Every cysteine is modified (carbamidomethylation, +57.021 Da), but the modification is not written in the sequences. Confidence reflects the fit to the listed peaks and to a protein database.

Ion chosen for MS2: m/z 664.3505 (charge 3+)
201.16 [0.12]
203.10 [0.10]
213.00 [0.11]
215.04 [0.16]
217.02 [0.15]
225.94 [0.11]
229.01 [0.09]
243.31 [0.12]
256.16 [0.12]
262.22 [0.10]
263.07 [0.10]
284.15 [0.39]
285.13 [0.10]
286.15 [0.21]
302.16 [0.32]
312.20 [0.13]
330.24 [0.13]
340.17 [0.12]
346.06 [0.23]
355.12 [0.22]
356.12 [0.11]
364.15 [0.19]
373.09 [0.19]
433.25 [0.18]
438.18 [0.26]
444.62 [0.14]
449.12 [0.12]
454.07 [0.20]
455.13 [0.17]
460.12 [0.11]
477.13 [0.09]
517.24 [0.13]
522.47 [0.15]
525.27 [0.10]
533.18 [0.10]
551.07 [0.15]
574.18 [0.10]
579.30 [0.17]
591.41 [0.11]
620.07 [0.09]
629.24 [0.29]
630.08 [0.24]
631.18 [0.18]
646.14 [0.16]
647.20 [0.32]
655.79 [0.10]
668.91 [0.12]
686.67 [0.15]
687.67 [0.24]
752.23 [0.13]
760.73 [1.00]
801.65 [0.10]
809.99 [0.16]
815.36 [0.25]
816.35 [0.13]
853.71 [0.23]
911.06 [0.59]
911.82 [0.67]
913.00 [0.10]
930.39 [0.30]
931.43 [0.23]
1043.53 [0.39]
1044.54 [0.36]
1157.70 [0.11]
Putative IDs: unassigned
Measured neutral mass: 1990.030 Da

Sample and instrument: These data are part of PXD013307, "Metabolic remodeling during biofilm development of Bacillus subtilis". The analysed material came from Bacillus subtilis subsp. subtilis NCIB 3610 = ATCC 6051 = DSM 10. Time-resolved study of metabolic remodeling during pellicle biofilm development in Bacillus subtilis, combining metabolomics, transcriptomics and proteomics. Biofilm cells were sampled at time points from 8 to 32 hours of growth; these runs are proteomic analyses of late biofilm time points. Sample details: strain: NCIB 3610; material: pellicle biofilm cells; time: 32 h. Proteins were subjected to digestion with trypsin. How were the ions fragmented? By HCD. The fragment scans are low resolution (about ±0.5 m/z).